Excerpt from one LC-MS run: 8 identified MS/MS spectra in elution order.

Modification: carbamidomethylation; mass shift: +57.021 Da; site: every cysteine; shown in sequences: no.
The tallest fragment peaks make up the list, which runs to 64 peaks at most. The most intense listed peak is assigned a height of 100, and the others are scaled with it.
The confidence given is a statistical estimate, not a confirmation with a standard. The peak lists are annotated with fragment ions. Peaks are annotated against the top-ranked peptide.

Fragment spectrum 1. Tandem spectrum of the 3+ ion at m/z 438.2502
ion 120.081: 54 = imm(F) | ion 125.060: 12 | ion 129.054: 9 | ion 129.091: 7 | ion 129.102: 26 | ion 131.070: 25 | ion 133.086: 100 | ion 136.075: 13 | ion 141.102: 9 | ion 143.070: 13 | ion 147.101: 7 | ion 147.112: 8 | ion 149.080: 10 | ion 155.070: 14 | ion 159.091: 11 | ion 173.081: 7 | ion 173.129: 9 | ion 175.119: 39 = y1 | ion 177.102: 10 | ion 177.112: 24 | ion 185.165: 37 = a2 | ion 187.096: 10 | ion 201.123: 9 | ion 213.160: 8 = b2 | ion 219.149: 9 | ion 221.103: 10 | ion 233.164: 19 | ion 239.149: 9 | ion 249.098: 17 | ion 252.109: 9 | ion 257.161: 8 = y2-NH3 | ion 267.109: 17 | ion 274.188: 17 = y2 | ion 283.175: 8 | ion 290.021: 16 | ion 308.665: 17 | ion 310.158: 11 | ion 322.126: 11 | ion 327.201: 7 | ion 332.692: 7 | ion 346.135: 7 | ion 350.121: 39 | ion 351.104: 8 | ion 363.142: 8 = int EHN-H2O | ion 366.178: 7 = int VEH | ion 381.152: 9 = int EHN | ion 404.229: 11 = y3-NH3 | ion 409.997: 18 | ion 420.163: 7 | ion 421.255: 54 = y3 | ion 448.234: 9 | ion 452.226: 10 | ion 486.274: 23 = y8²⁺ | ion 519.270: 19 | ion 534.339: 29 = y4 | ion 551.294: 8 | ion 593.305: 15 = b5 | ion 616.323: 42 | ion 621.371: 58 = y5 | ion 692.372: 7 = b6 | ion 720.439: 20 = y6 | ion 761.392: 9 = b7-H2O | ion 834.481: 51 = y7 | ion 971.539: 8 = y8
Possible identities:
- LVEHNVSIFVR | very strong
Precursor neutral mass: 1311.729 Da; Order not fixed by the main ion series: L1-V2

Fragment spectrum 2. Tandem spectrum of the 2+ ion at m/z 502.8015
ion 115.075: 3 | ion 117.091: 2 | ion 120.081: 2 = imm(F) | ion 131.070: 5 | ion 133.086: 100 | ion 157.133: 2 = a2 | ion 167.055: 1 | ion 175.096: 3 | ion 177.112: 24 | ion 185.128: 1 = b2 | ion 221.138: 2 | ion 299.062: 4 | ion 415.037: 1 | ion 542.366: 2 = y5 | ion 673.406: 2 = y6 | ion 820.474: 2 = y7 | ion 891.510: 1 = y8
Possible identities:
- LAFMGPLKK | strong
Precursor neutral mass: 1003.588 Da; Order not fixed by the main ion series: G5-K9

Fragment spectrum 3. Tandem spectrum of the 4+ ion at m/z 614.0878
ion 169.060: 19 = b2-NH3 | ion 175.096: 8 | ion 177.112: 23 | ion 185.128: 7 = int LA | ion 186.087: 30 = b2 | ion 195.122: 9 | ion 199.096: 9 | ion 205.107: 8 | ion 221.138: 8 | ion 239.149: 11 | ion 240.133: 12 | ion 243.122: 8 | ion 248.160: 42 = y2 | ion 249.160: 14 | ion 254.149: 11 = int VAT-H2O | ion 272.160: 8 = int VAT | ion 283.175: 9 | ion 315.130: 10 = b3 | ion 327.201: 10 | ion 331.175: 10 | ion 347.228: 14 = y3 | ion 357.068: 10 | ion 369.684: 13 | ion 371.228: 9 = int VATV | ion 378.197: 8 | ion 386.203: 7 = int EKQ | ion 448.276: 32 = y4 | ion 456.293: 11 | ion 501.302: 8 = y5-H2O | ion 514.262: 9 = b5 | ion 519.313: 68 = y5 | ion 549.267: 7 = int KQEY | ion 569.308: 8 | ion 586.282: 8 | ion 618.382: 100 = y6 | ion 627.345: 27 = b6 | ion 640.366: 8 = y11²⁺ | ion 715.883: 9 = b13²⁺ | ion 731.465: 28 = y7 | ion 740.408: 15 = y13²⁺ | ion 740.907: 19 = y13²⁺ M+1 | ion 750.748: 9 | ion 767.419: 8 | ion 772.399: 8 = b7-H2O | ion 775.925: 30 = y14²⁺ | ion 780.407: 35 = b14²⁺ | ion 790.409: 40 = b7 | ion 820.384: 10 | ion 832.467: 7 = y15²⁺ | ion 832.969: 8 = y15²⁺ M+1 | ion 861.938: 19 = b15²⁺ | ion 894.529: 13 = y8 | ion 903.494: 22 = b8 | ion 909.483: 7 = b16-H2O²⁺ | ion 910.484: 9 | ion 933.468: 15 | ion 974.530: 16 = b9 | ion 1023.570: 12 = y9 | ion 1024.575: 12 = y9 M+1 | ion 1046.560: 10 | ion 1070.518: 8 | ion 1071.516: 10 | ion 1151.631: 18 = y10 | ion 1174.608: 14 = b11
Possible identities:
- GQEAKLYLAAEKQEYIVATVTK | very strong
Precursor neutral mass: 2452.322 Da; Order not fixed by the main ion series: G1-Q2, A4-K5, A10-E11, T21-K22

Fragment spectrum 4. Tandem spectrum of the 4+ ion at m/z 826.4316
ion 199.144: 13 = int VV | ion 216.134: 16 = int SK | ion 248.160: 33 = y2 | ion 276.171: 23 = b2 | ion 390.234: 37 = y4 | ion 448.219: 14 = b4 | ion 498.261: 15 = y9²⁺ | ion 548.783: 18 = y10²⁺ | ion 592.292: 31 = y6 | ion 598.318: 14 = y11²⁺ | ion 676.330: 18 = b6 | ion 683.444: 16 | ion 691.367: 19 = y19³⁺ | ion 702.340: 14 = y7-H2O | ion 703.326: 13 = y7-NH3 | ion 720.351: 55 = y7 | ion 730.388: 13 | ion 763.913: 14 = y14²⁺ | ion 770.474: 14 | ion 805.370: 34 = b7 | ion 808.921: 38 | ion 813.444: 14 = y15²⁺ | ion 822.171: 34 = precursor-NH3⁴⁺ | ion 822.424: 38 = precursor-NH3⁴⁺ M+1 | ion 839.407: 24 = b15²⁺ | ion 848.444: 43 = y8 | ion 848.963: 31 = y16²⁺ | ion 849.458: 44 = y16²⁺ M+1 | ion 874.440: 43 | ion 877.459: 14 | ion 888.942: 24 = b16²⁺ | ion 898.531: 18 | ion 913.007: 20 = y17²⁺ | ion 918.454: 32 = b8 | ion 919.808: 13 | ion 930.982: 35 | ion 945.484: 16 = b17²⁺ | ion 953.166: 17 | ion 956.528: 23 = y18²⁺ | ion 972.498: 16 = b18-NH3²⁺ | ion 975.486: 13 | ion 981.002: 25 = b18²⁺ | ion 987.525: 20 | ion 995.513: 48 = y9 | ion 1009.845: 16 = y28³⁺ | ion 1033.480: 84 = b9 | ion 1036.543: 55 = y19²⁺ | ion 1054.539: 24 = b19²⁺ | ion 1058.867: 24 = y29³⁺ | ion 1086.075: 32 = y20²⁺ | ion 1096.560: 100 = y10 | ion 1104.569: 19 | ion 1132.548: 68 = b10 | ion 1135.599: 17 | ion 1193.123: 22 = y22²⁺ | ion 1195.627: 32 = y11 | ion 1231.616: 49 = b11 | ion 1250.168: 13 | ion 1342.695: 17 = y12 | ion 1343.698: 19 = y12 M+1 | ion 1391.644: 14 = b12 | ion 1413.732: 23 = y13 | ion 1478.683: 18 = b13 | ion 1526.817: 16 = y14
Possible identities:
- KFGDVEEIDVVCSKAVLAFVTFKQSDAATK | very strong
Precursor neutral mass: 3301.697 Da; Order not fixed by the main ion series: G3-D4, V5-E6, S25-D26, T29-K30

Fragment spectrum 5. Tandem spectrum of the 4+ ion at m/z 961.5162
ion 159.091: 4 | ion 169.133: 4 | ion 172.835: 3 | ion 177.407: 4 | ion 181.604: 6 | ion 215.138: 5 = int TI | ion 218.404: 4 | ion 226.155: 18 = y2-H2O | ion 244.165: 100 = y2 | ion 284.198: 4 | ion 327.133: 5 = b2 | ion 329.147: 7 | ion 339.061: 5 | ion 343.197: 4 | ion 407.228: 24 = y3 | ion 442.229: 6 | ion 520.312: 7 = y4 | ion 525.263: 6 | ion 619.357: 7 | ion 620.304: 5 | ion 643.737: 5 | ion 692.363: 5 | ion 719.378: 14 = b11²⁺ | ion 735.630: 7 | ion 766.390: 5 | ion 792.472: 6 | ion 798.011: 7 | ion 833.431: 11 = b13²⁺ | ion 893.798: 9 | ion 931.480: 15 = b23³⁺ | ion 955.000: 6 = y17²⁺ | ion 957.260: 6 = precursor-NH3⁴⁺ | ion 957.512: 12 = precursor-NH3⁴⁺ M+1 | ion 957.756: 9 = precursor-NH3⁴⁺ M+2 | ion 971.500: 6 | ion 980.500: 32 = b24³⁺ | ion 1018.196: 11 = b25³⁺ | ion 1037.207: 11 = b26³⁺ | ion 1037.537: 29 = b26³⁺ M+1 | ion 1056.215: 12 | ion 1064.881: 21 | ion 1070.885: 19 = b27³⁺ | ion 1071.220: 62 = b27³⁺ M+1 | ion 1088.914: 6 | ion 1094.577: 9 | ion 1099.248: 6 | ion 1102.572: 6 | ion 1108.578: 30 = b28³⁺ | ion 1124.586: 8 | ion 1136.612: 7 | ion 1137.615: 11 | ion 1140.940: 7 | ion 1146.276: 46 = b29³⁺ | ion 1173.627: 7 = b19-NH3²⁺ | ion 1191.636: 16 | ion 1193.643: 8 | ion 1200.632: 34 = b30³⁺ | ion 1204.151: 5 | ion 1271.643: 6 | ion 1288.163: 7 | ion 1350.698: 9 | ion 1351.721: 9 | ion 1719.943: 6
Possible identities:
- YYVETRLLQRDVEIRLESVNNSNFIGTILYPK | strong
Precursor neutral mass: 3842.036 Da; Order not fixed by the main ion series: V3-D11, V12-E13, I14-R15, L16-N23, P31-K32

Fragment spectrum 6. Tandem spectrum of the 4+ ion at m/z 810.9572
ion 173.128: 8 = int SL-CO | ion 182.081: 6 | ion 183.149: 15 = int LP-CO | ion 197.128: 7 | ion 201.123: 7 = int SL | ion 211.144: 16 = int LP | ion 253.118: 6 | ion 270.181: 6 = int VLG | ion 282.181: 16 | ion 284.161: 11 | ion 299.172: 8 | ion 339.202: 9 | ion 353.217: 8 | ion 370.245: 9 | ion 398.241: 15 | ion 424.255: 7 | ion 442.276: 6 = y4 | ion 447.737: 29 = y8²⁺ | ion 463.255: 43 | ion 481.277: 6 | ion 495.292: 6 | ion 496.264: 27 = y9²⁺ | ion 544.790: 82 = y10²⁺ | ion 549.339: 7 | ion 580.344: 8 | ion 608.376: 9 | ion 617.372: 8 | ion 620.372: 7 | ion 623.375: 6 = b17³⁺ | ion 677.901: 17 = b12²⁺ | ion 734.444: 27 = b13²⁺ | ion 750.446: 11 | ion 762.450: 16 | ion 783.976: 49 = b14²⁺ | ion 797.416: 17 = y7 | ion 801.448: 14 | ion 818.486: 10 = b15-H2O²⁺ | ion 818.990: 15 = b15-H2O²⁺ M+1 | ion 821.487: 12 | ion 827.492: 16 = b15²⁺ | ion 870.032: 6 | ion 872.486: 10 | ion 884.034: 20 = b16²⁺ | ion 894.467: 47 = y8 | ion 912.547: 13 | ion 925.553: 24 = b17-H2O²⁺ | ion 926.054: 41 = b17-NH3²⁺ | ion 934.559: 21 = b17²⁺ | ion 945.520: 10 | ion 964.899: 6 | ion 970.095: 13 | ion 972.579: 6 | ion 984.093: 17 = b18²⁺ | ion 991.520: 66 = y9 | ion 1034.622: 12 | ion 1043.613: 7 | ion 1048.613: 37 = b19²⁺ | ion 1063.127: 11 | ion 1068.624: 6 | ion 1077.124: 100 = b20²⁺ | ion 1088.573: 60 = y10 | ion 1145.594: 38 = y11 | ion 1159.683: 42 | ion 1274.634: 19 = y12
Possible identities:
- RVLGFVLLRGENIVSLTVEGPPPPEEGLPR | strong
Precursor neutral mass: 3239.800 Da; Order not fixed by the main ion series: R1-N12, P24-E26, G27-R30

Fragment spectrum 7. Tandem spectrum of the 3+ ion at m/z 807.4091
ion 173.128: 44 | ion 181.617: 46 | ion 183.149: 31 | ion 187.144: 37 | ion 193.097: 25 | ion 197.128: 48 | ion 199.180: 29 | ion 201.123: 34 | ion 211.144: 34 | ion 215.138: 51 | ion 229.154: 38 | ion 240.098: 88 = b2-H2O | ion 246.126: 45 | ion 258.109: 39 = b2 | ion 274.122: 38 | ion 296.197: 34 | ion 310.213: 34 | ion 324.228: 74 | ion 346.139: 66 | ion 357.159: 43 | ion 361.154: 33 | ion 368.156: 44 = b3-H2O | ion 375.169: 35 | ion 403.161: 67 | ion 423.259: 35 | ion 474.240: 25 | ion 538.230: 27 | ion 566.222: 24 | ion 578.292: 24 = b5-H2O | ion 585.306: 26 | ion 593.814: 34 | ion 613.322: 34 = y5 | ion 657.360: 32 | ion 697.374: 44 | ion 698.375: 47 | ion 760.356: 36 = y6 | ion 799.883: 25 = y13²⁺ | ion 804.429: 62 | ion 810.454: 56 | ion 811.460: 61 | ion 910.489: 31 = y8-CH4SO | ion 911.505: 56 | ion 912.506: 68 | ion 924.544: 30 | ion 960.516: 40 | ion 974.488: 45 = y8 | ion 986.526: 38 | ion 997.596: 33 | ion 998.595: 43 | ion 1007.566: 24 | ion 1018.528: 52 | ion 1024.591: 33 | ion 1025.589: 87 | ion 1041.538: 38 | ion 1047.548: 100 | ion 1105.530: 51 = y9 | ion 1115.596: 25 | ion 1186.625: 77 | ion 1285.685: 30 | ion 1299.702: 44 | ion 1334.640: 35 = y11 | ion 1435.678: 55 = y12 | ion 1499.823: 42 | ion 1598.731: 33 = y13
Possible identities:
- EQQPLLLYTTQMTIM[Oxidation]GMHLR | strong
Precursor neutral mass: 2419.205 Da; Order not fixed by the main ion series: E1-Q2, Q3-L7, T10-Q11, T13-I14, G16-R20

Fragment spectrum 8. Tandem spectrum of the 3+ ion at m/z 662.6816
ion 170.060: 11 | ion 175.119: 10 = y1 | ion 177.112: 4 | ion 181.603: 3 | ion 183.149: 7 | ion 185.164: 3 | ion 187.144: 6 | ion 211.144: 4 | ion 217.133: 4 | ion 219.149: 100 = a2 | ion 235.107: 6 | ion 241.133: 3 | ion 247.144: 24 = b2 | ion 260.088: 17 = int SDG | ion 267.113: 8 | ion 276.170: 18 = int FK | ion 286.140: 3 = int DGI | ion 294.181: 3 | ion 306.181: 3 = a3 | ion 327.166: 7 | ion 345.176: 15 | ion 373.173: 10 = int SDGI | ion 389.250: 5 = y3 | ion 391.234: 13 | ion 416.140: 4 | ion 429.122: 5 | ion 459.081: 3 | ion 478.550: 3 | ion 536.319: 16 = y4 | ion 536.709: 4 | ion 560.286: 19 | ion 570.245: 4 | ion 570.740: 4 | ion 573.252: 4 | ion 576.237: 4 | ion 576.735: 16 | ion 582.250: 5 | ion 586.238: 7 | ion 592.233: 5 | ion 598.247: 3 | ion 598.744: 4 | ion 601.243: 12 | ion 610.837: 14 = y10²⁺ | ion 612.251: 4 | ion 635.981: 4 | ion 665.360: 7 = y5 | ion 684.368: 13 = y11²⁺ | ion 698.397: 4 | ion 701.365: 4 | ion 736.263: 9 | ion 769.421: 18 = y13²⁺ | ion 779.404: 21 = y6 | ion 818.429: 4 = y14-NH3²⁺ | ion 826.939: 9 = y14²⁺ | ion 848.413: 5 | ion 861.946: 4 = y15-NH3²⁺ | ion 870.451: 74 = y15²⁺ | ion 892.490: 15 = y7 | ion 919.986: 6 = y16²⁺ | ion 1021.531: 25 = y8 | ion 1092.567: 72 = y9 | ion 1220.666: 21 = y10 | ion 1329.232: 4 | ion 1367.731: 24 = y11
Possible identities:
- FVSDGIFKAELNEFLTR | very strong
Precursor neutral mass: 1985.023 Da; Order not fixed by the main ion series: G5-I6, L15-T16

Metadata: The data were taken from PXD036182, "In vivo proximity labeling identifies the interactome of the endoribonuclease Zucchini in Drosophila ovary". The sample derives from Drosophila melanogaster. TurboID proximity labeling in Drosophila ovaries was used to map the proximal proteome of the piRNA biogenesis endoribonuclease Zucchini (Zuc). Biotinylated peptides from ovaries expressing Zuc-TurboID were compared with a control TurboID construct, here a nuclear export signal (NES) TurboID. Sample details: material: ovary; extract: streptavidin-enriched biotinylated peptides. Proteins were subjected to digestion with trypsin. The measurements used Orbitrap Eclipse as the mass spectrometer and HCD for fragmentation.